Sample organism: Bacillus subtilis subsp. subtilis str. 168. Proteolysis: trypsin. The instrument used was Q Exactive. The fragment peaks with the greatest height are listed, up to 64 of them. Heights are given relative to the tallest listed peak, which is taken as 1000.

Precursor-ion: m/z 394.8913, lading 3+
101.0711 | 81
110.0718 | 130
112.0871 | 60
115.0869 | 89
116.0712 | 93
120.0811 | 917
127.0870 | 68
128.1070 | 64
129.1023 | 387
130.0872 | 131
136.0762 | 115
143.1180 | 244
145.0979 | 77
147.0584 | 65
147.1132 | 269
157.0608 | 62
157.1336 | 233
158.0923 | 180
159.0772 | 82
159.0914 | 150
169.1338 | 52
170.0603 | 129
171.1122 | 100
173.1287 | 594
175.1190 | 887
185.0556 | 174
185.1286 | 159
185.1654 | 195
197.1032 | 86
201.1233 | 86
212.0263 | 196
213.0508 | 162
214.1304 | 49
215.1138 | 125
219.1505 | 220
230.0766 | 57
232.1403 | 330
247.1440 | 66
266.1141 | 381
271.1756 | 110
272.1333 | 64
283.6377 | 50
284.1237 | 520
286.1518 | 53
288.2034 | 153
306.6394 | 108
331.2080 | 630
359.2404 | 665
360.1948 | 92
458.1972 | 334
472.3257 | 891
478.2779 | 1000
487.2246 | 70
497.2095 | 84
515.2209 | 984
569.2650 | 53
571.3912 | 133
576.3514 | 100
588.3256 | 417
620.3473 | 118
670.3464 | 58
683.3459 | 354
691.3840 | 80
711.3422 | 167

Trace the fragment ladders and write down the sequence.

The precursor is at m/z 394.8913, its charge is 3+, and its neutral mass is 1181.652 Da.

y series, reading in from the C-terminus, initial value water plus a proton (19.018):
y1 175.1190: +156.1012 = R
y2 288.2034: +113.0844 = L/I
y3 359.2404: +71.0370 = A
y4 472.3257: +113.0853 = L/I
y5 571.3912: +99.0655 = V
Taking the last y ion from MH+ leaves 611.27 = a gap (residues unknown)

For the b series, read from the N-terminus and start from a proton (1.007):
b2 214.1304: +213.1231 = tentatively G + R, or N + V, order unknown
b4 458.1972: +244.0668 = tentatively D + E, order unknown
b5 515.2209: +57.0237 = G
b7 711.3422: +196.1213 = tentatively P + V, order unknown

The complement of y 571.3912 lies 97.05 from b 515.2209: P

Putting the steps together: {213.1231}{244.0668}GPVLALR. This is not a full sequence. Each L may be isoleucine.

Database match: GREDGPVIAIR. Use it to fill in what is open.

Gap 213.1231 -> GR (213.123)
Gap 244.0668 -> ED (244.070)
Whole peptide: calculated 1181.652 Da, measured 1181.652.

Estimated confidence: almost certain
Explained peaks:
175.1190: y1
288.2034: y2
359.2404: y3
472.3257: y4
571.3912: y5
214.1304: b2
458.1972: b4
515.2209: b5
306.6394: b6^2
711.3422: b7
158.0923: y1-17
271.1756: y2-17
197.1032: b2-17
497.2095: b5-18
487.2246: a5
683.3459: a7
112.0871: immonium R-17